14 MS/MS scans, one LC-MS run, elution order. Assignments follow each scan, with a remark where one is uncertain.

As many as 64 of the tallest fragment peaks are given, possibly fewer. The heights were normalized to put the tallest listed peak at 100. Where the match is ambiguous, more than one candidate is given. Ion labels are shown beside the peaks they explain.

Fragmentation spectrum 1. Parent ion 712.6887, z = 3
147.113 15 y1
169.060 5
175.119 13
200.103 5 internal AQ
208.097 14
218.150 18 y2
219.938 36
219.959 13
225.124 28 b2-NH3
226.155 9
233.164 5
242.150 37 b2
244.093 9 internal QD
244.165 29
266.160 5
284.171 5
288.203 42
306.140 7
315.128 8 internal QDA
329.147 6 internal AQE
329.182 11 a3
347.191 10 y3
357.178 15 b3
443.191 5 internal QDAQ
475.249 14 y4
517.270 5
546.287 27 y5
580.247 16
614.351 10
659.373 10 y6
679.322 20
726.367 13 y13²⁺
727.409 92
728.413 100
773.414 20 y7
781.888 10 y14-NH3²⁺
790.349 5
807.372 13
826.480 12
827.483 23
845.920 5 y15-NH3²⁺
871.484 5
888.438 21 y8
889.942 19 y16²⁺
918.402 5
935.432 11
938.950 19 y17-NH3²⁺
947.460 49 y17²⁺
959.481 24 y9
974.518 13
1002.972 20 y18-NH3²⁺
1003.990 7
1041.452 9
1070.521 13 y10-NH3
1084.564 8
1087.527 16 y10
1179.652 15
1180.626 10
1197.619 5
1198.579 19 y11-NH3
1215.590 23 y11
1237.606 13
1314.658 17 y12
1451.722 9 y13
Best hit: LQDAQQHVQQADNLAQEAK at M+1
Assignment confidence: 99%
Chemical formula: C88H143N29O33
Calculated monoisotopic mass: 2134.0403 Da
Share of listed intensity explained: 47%
Bonds covered: 15 of 18
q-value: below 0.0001
From protein: Muscle-specific protein 300 kDa (Msp300, M9MRD1)
Taxon: Drosophila melanogaster

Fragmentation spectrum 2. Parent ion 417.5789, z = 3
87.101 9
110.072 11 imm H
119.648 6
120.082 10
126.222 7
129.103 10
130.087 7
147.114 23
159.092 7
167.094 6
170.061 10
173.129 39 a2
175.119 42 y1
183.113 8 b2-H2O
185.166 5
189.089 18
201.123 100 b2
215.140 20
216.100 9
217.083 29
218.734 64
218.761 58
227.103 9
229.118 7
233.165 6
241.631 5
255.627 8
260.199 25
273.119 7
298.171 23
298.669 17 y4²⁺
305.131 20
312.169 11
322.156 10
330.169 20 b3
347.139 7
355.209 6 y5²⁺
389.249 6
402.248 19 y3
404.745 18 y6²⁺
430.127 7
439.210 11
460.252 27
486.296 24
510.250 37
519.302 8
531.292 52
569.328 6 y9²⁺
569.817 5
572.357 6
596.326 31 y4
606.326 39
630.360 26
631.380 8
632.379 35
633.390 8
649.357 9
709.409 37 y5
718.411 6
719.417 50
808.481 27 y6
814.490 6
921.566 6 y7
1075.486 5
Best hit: LSEIVLH[Carbamidomethyl]NLR
Assignment confidence: 90%
Chemical formula: C55H95N17O16
Calculated monoisotopic mass: 1249.7143 Da
Share of listed intensity explained: 32%
Bonds covered: 8 of 9
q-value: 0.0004
From protein: Fat-body protein 1 (Fbp1, Q04691)
Taxon: Drosophila melanogaster

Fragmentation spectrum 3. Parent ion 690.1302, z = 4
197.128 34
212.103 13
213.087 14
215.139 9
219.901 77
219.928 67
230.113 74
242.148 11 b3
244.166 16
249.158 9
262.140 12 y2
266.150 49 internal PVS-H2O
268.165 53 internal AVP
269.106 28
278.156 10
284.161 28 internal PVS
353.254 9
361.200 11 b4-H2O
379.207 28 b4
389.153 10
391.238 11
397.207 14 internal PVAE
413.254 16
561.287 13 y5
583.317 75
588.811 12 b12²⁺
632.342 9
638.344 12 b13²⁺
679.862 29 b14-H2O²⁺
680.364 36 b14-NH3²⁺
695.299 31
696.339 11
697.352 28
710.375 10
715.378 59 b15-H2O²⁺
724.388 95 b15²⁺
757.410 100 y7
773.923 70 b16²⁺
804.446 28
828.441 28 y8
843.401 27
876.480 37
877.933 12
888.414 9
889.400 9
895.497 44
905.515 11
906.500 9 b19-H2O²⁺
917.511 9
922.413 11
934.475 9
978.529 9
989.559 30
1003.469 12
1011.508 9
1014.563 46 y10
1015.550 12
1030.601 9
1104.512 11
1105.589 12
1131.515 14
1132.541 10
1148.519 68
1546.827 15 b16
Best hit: LAGHGDATRPTVVTAVPVSVAPVAEVDK at M+1
Assignment confidence: 90%
Chemical formula: C121H202N34O39
Calculated monoisotopic mass: 2755.4868 Da
Share of listed intensity explained: 43%
Bonds covered: 11 of 27
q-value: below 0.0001

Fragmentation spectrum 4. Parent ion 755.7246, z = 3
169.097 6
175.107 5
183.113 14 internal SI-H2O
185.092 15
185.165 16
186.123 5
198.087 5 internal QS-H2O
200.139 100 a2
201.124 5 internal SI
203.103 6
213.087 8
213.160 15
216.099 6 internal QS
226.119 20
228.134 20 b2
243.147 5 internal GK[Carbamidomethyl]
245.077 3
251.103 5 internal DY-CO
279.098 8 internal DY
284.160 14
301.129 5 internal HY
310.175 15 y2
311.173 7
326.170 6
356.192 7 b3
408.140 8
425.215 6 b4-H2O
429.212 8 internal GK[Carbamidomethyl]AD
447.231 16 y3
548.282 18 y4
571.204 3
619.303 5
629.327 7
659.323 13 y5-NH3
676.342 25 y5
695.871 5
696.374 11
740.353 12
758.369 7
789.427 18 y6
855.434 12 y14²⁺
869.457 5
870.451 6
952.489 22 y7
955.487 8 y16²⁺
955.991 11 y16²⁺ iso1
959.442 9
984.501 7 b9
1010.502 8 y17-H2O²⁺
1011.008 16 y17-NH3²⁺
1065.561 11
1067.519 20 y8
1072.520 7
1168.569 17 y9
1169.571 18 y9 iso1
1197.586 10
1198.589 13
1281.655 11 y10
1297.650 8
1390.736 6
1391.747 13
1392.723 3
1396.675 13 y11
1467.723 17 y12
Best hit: NIQSIGK[Carbamidomethyl]ADLTDYIQTHYK
Assignment confidence: 75%

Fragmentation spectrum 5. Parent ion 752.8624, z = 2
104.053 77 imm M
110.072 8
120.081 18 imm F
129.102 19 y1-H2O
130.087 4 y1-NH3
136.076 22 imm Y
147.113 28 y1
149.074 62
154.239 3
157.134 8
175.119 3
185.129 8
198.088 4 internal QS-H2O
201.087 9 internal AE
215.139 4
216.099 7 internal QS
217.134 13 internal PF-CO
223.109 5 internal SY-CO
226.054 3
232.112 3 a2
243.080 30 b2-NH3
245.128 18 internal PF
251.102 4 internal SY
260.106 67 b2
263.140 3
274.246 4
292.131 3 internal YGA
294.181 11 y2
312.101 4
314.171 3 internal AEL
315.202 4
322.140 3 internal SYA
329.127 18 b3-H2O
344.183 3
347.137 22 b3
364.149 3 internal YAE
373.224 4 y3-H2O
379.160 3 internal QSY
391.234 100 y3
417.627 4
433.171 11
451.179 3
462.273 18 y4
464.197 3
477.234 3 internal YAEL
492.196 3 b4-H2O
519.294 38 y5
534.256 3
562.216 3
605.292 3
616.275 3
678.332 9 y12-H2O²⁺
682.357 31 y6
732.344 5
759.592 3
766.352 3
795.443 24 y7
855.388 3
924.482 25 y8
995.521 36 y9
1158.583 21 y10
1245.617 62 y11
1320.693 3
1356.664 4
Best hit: MQSYAELYGAPFK
Assignment confidence: 99%
Chemical formula: C70H101N15O20S
Calculated monoisotopic mass: 1503.7068 Da
Share of listed intensity explained: 82%
Bonds covered: 11 of 12
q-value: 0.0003
From protein: Trifunctional enzyme subunit alpha, mitochondrial (Mtpalpha, Q9V397)
Taxon: Drosophila melanogaster

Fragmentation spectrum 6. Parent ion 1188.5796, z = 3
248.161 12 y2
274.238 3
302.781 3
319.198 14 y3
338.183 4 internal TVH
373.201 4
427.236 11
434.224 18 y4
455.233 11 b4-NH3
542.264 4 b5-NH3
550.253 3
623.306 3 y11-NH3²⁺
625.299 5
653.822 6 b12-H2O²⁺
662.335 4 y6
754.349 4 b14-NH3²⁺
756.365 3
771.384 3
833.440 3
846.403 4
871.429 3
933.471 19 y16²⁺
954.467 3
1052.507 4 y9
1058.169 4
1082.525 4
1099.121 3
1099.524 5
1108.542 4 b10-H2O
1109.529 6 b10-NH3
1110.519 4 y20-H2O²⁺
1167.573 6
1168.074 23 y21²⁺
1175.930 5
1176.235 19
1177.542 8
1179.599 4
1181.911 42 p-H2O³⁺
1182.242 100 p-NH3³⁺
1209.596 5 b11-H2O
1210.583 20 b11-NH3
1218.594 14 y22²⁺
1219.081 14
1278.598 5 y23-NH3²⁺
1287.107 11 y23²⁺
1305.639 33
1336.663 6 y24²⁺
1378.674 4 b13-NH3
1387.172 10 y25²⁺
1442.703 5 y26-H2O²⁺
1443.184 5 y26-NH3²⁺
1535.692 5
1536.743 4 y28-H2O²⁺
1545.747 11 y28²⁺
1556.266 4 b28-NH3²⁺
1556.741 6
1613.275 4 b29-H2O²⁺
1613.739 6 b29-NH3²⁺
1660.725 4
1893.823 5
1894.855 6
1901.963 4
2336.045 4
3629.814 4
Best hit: QPFVSTETVHTPAEGDFSNVRPINFEIDDATK at M+2
Assignment confidence: 90%
Chemical formula: C157H237N41O54
Calculated monoisotopic mass: 3560.7060 Da
Share of listed intensity explained: 68%
Bonds covered: 12 of 31
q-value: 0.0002
From protein: SD01848p (CPT2, Q8MQY1)
Taxon: Drosophila melanogaster

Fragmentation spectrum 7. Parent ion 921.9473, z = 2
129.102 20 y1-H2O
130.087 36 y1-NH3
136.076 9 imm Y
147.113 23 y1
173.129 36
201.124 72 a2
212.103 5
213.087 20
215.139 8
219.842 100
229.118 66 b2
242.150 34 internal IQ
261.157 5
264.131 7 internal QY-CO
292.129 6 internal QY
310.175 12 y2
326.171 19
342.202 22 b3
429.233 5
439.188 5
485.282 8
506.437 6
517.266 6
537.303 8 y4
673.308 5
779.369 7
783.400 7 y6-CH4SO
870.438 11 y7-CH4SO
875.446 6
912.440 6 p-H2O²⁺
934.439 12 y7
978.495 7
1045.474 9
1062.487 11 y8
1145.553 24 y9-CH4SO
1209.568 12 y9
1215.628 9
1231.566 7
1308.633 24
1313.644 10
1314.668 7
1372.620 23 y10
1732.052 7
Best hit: DLIQYFQSYM[Oxidation]NIYK at M+1
Assignment confidence: 99%
Chemical formula: C86H124N18O25S
Calculated monoisotopic mass: 1840.8706 Da
Share of listed intensity explained: 57%
Bonds covered: 9 of 13
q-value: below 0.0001
From protein: Atlastin (atl, Q9VC57)
Taxon: Drosophila melanogaster

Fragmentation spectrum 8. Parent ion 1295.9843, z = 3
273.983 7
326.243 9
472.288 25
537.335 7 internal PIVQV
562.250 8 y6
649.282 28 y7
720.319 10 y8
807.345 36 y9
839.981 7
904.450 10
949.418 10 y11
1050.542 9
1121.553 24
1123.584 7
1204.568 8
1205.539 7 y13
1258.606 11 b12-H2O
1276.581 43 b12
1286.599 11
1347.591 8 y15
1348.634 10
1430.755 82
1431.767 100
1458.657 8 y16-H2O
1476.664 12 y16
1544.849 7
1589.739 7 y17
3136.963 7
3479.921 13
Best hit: IPVSVSYTEDGQPIVQVQQQVLEAAQQAASASGGADDK at M+1
Assignment confidence: 85%
Chemical formula: C165H266N46O62
Calculated monoisotopic mass: 3883.9076 Da
Share of listed intensity explained: 37%
Bonds covered: 10 of 37
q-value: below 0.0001
From protein: LD15904p (pzg, Q9VP57)
Taxon: Drosophila melanogaster

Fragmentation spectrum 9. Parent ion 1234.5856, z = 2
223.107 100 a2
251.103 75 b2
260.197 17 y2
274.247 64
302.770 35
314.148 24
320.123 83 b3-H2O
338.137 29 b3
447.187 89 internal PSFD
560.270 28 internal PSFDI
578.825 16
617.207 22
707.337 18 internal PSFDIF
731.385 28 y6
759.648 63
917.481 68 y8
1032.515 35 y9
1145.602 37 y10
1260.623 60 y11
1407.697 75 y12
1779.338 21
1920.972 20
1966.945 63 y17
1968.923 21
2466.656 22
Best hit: SYSYPSFDIFDLDSVDNEILK at M+1
Assignment confidence: 99%
Chemical formula: C113H163N23O39
Calculated monoisotopic mass: 2466.1479 Da
Share of listed intensity explained: 72%
Bonds covered: 10 of 20
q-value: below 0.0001
From protein: GPI ethanolamine phosphate transferase 3, catalytic subunit (PIG-O, Q7YU86)
Taxon: Drosophila melanogaster

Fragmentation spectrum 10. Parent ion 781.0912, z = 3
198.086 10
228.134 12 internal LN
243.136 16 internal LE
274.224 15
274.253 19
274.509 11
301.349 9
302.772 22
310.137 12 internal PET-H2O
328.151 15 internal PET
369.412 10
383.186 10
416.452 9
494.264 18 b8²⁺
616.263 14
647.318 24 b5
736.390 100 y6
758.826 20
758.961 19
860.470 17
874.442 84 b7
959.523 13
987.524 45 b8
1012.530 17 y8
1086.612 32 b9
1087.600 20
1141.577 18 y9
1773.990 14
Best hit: RDEVFLNLVLEYIPETVYK at M+1
Assignment confidence: 90%
Chemical formula: C110H170N24O32
Calculated monoisotopic mass: 2339.2413 Da
Share of listed intensity explained: 63%
Bonds covered: 7 of 18
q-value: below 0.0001

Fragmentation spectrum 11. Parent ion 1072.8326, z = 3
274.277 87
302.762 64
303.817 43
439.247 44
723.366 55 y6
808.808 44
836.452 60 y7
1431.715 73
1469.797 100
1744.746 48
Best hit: YTDGTNADNDNQSYGLAYFGIVLANIDYK at M+1
Assignment confidence: 55%

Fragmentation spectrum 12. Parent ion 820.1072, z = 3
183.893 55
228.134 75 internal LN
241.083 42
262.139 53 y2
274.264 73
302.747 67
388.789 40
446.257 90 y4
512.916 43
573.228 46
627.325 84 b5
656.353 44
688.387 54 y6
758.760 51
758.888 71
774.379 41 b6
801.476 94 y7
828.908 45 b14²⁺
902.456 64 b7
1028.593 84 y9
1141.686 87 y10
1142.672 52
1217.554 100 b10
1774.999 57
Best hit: NRQDLFQEEGVLNLILEAIDK at M+1
Assignment confidence: 99%
Chemical formula: C108H177N29O36
Calculated monoisotopic mass: 2456.2911 Da
Share of listed intensity explained: 58%
Bonds covered: 10 of 20
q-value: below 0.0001
From protein: Ryanodine receptor (RyR, Q24498)
Taxon: Drosophila melanogaster

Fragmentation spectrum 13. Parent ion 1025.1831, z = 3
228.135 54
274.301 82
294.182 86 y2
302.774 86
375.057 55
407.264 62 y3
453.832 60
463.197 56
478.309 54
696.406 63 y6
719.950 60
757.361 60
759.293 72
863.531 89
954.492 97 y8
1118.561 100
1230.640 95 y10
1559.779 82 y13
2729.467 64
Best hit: LENYDAPDIANIAISNQLYEEAFAIFK at M+1
Assignment confidence: 85%
Chemical formula: C141H210N32O45
Calculated monoisotopic mass: 3071.5128 Da
Share of listed intensity explained: 35%
Bonds covered: 6 of 26
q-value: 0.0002
From protein: Clathrin heavy chain (Chc, P29742)
Taxon: Drosophila melanogaster

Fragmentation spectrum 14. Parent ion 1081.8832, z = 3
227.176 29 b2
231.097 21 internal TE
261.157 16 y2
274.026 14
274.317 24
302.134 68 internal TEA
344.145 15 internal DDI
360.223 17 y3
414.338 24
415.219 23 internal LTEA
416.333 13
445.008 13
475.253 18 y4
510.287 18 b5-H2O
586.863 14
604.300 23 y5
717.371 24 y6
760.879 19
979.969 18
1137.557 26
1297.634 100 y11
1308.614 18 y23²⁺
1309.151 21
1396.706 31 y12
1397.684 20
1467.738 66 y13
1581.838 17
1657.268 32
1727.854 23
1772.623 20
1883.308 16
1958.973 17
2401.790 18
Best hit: ILTEAVDDITTIDDFLAVSENHILEDVNK at M+1
Assignment confidence: 90%
Chemical formula: C142H228N34O52
Calculated monoisotopic mass: 3241.6242 Da
Share of listed intensity explained: 58%
Bonds covered: 10 of 28
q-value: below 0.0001

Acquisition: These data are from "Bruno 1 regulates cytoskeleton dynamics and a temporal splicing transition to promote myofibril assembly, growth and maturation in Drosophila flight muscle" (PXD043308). The sample was prepared from Drosophila melanogaster. The study examines how the CELF family RNA-binding protein Bruno 1 (Bru1) controls myofibril assembly, growth and maturation and a developmental splicing transition in Drosophila indirect flight muscle. Whole-proteome label-free mass spectrometry compared control (w1118) and bru1 mutant (bru1M2) flight muscle at 72 h after puparium formation and in 1-day adults, with 4 biological replicates per genotype, alongside mRNA-Seq. Recorded for this sample: material: flight muscle. For digestion, trypsin was used. Note that the data were acquired on Q Exactive HF with HCD fragmentation.